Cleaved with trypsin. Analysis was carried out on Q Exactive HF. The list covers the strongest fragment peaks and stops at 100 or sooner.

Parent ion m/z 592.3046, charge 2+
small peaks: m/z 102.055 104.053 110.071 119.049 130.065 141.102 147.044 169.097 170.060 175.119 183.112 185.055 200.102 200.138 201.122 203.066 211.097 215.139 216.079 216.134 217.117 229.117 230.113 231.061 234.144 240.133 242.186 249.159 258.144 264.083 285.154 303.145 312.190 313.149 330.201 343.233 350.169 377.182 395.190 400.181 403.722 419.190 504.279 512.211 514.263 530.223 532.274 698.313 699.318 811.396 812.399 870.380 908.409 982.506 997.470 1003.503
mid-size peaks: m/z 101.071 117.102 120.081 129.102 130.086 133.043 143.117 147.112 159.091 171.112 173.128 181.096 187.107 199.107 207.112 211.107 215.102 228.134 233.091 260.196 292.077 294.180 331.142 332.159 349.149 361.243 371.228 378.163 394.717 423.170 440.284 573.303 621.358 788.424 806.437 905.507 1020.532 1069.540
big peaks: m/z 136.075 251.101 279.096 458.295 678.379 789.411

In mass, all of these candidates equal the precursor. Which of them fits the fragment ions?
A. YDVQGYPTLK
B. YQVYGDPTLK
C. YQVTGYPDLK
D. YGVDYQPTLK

A: YDVQGYPTLK. b and y ions that find a matching peak: 12 for A, 5 for B, 3 for C and 5 for D.

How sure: 99%
Labelled peaks: 147.112 (y1) | 260.196 (y2) | 361.243 (y3) | 458.295 (y4) | 621.358 (y5) | 678.379 (y6) | 806.437 (y7) | 403.722 (y7(2+)) | 905.507 (y8) | 1020.532 (y9) | 279.096 (b2) | 378.163 (b3) | 129.102 (y1-H2O) | 130.086 (y1-NH3) | 242.186 (y2-H2O) | 343.233 (y3-H2O) | 440.284 (y4-H2O) | 788.424 (y7-H2O) | 789.411 (y7-NH3) | 394.717 (y7-H2O(2+)) | 1003.503 (y9-NH3) | 251.101 (a2) | 350.169 (a3) | 171.112 (internal PT-CO) | 181.096 (internal PT-H2O) | 187.107 (internal DV-CO) | 199.107 (internal PT) | 200.138 (internal VQ-CO) | 215.102 (internal DV) | 215.139 (internal TL) | 228.134 (internal VQ) | 285.154 (internal VQG) | 294.180 (internal PTL-H2O) | 312.190 (internal PTL) | 349.149 (internal QGY) | 400.181 (internal DVQG) | 419.190 (internal GYPT) | 101.071 (imm Q) | 136.075 (imm Y)